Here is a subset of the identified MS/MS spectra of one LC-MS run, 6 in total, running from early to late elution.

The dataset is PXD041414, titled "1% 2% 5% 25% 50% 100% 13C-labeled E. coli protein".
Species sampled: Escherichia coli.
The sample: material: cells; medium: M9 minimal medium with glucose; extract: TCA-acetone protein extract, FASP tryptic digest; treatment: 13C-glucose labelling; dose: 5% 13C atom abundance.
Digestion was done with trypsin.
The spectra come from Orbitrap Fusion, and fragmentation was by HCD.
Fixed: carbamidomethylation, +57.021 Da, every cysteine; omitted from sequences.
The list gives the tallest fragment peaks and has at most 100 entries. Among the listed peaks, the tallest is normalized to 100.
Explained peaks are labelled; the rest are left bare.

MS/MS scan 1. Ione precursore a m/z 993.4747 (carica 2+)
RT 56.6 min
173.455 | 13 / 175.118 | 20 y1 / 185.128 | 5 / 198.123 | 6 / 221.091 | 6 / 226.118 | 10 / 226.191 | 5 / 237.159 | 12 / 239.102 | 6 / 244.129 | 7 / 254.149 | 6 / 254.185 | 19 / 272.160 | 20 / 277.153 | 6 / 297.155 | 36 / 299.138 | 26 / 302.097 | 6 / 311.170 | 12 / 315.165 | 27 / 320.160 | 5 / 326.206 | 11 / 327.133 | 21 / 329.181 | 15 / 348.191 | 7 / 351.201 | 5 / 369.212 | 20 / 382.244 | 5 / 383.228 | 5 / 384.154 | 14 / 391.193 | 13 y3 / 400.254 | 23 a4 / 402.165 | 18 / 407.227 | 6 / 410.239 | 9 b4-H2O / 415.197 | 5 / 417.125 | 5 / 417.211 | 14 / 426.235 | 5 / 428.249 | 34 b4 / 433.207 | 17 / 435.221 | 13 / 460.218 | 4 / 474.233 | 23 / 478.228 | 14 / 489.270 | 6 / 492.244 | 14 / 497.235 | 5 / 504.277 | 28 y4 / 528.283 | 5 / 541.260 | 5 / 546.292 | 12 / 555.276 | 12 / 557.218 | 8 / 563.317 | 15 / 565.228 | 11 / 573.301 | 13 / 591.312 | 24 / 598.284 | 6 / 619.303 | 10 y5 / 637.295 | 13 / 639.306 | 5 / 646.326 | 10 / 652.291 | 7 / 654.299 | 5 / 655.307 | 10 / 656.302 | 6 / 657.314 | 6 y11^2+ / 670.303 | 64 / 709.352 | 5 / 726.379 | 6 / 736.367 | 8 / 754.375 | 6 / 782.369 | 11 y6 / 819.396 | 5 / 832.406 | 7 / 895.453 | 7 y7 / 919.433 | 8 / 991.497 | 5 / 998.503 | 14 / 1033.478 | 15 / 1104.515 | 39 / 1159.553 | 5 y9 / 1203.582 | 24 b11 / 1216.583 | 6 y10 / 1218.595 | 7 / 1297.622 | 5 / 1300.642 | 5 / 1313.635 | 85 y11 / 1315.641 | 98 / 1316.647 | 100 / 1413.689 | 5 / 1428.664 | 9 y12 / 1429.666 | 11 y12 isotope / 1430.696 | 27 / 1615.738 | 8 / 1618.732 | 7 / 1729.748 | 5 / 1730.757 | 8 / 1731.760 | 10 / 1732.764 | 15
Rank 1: LKEGEDPGYTLYDLSER picked at isotope +1 (0.99)

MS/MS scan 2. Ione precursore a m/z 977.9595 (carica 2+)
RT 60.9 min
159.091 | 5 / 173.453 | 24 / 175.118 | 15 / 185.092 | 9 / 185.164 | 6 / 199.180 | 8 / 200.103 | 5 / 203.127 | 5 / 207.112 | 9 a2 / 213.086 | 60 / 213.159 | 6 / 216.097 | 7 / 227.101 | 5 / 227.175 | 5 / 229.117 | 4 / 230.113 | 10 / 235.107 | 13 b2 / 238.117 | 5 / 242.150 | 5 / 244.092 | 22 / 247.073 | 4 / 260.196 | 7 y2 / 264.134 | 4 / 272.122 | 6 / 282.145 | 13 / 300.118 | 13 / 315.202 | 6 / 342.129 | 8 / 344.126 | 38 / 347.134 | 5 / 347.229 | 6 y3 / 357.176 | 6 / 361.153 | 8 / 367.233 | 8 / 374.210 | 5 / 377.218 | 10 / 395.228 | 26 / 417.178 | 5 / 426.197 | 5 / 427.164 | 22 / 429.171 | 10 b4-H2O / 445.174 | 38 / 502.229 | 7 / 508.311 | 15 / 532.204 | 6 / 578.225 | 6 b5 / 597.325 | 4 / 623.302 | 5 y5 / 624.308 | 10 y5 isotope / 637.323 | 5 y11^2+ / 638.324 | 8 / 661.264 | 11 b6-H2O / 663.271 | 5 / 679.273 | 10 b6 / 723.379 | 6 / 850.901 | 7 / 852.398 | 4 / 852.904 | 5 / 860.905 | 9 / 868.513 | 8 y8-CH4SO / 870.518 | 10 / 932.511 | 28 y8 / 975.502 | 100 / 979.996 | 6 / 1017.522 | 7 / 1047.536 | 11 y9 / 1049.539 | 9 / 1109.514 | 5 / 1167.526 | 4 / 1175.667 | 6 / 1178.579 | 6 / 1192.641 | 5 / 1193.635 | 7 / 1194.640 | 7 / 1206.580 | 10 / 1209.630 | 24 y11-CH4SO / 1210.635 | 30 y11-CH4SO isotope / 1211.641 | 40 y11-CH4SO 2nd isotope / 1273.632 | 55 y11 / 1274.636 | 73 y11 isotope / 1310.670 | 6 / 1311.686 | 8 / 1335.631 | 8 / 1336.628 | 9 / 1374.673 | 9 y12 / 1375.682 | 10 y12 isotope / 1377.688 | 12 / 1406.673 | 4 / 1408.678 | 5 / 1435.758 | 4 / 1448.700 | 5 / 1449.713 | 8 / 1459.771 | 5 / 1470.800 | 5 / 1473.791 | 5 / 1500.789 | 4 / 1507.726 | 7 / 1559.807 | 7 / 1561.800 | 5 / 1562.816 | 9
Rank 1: FSPDMTPEDPIVM(ox)ESIK picked at isotope +3 (0.99)

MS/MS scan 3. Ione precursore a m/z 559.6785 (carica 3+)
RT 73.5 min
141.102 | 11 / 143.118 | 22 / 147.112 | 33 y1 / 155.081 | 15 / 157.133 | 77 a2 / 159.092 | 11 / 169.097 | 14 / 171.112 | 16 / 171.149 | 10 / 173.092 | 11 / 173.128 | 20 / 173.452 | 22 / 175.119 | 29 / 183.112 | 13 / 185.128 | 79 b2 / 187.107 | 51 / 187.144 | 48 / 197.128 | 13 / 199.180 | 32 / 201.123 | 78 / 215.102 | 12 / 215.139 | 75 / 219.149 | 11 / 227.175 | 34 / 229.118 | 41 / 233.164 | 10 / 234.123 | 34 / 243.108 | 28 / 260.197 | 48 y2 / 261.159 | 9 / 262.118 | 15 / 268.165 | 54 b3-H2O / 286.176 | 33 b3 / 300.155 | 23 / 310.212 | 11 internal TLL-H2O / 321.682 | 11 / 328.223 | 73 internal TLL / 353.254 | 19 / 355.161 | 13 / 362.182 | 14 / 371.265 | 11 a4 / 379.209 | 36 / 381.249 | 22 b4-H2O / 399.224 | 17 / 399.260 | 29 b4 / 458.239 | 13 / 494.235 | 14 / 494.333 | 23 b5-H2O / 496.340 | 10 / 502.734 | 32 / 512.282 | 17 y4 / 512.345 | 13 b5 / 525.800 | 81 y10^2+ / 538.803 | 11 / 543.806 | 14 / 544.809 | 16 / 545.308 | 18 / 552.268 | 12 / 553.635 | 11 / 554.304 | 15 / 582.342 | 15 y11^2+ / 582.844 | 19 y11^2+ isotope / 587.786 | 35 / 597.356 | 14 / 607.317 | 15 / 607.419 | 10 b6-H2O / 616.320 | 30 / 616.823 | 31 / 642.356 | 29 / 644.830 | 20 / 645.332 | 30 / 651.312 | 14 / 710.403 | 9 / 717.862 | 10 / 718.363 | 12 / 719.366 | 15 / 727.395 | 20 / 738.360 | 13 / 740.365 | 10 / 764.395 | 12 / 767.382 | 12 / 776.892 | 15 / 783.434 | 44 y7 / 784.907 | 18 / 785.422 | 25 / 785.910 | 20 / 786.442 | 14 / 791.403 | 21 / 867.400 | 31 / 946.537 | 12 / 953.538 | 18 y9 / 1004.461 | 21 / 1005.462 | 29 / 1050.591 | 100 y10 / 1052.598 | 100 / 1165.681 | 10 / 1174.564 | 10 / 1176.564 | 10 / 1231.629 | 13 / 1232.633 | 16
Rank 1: IATLLLPGIGTIHDLK picked at isotope +2 (0.99)

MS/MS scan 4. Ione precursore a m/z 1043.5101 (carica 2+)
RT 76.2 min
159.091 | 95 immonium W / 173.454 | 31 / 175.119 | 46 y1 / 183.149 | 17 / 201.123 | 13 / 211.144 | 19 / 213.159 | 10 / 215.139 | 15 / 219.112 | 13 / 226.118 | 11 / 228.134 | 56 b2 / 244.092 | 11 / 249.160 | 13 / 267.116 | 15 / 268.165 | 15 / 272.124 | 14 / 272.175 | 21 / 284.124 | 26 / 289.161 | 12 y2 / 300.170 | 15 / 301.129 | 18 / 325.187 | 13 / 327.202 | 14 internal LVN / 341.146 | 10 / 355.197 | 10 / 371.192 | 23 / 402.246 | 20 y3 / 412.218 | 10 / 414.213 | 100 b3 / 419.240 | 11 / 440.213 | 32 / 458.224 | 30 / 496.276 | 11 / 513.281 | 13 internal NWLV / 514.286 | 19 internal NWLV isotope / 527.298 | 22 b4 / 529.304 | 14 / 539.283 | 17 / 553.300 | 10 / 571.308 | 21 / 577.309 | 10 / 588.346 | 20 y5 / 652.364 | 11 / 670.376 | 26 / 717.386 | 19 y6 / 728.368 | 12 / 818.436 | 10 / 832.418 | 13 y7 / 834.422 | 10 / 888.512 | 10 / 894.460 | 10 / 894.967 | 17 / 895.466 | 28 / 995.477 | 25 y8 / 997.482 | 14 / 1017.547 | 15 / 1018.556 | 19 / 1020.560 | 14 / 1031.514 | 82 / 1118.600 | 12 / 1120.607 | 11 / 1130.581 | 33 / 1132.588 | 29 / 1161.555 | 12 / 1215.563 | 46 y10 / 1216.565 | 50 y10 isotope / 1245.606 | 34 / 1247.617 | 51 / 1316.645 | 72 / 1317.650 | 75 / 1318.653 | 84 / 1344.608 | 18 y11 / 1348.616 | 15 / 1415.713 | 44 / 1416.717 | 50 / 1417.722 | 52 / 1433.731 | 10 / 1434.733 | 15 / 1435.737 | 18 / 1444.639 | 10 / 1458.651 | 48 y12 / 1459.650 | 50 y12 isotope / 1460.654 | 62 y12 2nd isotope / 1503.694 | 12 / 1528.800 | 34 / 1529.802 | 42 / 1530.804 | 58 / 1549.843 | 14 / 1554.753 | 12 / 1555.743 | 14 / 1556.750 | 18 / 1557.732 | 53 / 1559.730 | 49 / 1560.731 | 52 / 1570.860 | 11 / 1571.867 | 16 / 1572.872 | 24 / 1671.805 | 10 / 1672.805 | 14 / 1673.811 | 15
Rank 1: LNWLVNEGYYDESVLNR picked at isotope +2 (0.99)

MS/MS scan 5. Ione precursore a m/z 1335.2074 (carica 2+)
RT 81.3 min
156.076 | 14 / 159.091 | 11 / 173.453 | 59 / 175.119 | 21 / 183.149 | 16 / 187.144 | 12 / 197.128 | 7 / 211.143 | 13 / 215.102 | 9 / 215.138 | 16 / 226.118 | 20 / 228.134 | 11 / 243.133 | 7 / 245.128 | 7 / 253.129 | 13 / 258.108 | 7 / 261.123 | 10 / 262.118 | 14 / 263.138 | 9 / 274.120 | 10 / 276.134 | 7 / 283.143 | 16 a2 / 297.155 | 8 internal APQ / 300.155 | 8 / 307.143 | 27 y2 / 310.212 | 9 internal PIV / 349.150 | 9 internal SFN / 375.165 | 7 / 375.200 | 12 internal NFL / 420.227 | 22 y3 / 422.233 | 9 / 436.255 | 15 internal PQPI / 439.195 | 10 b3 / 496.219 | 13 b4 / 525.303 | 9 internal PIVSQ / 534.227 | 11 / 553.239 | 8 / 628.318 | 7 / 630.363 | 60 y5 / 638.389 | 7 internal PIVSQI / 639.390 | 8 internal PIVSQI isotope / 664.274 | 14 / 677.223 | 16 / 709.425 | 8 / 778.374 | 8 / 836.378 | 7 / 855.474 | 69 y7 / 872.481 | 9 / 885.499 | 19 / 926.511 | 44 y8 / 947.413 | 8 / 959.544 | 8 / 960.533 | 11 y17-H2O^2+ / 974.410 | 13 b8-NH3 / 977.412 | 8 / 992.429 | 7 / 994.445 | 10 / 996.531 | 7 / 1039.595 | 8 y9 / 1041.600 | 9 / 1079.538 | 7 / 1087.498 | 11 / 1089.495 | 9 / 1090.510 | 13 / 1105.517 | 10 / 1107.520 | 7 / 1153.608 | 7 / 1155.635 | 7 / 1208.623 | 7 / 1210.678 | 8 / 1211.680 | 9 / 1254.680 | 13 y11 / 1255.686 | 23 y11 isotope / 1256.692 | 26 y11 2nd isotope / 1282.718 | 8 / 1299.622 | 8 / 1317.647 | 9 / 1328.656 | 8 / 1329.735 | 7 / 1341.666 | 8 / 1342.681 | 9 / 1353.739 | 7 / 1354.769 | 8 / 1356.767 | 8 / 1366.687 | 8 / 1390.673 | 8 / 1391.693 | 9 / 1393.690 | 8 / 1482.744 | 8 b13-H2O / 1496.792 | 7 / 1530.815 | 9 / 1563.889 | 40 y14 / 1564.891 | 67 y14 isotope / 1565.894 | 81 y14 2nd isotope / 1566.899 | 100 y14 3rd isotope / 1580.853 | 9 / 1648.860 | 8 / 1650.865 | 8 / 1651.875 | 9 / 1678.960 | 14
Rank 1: YFQGSFNFLPIVSQIAPQPILCK picked at isotope +2 (0.95)

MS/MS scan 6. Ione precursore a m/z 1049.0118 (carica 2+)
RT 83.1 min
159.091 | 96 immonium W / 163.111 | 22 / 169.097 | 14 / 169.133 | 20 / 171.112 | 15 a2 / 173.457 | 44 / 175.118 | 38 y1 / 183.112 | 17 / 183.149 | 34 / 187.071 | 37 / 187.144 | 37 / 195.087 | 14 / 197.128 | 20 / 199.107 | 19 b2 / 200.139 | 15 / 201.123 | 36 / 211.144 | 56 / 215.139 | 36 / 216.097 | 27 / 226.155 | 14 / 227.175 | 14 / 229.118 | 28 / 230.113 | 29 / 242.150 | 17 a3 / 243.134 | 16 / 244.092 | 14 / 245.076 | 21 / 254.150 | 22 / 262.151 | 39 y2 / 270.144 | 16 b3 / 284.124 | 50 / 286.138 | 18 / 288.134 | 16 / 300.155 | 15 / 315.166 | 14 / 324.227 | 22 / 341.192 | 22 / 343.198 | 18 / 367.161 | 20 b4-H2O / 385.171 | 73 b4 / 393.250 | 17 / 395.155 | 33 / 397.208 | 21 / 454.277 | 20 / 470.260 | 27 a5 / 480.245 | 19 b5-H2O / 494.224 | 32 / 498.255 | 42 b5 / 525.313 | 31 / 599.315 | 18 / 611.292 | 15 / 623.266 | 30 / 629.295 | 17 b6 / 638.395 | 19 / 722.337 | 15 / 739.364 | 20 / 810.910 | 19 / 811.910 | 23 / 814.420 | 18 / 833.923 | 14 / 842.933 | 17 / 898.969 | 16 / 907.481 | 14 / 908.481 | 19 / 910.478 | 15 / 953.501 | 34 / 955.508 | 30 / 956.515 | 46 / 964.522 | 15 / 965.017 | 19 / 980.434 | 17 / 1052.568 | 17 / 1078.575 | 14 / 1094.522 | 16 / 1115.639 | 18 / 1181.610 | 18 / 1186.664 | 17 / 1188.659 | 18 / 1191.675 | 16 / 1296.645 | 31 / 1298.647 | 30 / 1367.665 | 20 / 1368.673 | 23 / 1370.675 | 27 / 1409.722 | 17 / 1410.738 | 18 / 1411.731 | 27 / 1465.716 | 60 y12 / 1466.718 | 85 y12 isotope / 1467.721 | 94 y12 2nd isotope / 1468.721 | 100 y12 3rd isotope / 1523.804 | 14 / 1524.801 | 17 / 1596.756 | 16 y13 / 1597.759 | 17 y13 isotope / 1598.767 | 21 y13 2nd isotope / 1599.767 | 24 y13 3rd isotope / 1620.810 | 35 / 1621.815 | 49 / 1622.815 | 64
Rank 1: TPADIMPLYLWLMGDDSR picked at isotope +3 (0.90)